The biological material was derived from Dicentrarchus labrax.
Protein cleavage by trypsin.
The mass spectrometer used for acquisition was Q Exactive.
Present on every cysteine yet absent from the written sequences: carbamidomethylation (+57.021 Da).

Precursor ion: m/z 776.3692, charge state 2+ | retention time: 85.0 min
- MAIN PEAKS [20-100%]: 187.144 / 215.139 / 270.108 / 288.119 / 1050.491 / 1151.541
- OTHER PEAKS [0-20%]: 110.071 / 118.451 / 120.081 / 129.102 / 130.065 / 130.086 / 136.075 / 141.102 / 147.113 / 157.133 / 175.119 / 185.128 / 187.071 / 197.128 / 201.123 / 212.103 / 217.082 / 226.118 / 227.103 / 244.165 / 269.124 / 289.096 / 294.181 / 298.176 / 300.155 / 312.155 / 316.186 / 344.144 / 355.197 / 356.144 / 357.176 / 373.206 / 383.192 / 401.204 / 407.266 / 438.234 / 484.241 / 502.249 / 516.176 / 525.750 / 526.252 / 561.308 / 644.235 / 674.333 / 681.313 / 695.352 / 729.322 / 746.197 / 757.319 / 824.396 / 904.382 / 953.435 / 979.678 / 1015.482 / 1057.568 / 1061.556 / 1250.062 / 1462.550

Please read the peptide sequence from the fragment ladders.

At charge 2+, a precursor m/z of 776.3692 gives a neutral mass of 1550.724 Da.

y ions in order from the C-terminus, measured from water plus a proton (19.018):
y1 147.113: +128.095 = K
y2 294.181: +147.068 = F
y3 407.266: +113.085 = L/I
y5 695.352: +288.086 = a gap consistent with C(+57.02) + Q
y6 824.396: +129.044 = E
y7 953.435: +129.039 = E
y8 1050.491: +97.056 = P
y9 1151.541: +101.050 = T
Gap between the last y ion and the whole peptide (MH+): 400.19 = a gap of unknown composition

b-ion series, N-terminus onward, starting at 1.007 (a proton):
b ion 187.071: +186.064 = a gap consistent with W, or A + D, or E + G
b ion 288.119: +101.048 = T
b ion 401.204: +113.085 = L/I
b ion 502.249: +101.045 = T

Sequence with mass gaps: <186.064>TLTPEE<288.086>LFK. Each L may be isoleucine.

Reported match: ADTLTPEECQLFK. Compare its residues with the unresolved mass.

AD weighs 186.064, for the gap of 186.064.
C(cam)Q weighs 288.089, for the gap of 288.086.
The peptide's calculated mass is 1550.729 Da.

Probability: 99%
Annotated peaks: 120.081 is immonium F; 129.102 is y1-H2O; 130.086 is y1-NH3; 147.113 is y1; 187.071 is b2; 187.144 is internal-TL-CO; 197.128 is internal-TL-H2O; 215.139 is internal-TL; 217.082 is internal-DT; 227.103 is internal-PE; 270.108 is b3-H2O; 288.119 is b3; 289.096 is internal-CQ; 294.181 is y2; 298.176 is internal-TLT-H2O; 316.186 is internal-TLT; 356.144 is internal-PEE; 373.206 is a4; 383.192 is b4-H2O; 401.204 is b4; 407.266 is y3; 484.241 is b5-H2O; 502.249 is b5; 516.176 is internal-PEEC; 525.750 is y8²⁺; 644.235 is internal-PEECQ; 674.333 is y11-H2O²⁺; 695.352 is y5; 757.319 is internal-PEECQL; 824.396 is y6; 953.435 is y7; 1050.491 is y8; 1151.541 is y9